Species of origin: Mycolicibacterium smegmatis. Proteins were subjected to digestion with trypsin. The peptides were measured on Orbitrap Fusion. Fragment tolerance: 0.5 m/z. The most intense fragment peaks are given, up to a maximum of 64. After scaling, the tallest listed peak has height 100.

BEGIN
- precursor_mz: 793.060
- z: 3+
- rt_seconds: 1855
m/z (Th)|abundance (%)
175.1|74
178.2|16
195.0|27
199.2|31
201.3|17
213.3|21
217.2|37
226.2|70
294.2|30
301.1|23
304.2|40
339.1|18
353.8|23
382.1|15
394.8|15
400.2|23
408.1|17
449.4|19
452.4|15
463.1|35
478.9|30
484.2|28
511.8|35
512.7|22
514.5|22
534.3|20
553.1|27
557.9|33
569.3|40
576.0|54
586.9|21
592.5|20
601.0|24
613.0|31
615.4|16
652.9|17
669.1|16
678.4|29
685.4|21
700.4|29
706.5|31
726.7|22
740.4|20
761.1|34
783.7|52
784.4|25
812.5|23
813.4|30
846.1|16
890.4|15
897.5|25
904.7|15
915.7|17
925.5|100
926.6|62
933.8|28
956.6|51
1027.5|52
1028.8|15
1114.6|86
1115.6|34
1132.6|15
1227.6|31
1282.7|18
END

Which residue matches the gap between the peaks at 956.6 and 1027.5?
The residue mass of alanine (A) is 71.0, which matches the gap of 70.9.

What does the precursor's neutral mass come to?
2376.158 Da. Working: subtract the proton mass 1.00728 from the m/z, then multiply by 3.

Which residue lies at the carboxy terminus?
It is arginine (R).

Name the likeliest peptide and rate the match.
LSSSHGENLPQISAYSHGHTVR (confident)

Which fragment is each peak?
175.1 y1, 201.3 b2, 353.8 y6^2, 463.1 b9^2, 511.8 b10^2, 514.5 y9^2, 557.9 y10^2, 569.3 y5 or b6, 576.0 b11^2, 678.4 y12^2, 706.5 y6, 726.7 y13^2 or y20^3, 783.7 y14^2, 812.5 b8, 897.5 a9, 925.5 b9, 926.6 b9 iso1, 933.8 y17^2 or b18^2, 956.6 y8, 1027.5 y9, 1114.6 y10, 1115.6 y10 iso1, 1132.6 y21^2, 1227.6 y11

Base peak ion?
It is b9 at m/z 925.5: the first 9 residues (LSSSHGENL), charge 1+.

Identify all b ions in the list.
b2, b8, b9, b10 and b11.

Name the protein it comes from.
Conserved exported protein (MSMEI_5543, I7FSZ7), residues 30 to 51 (not unique: other genes encoding it, 1).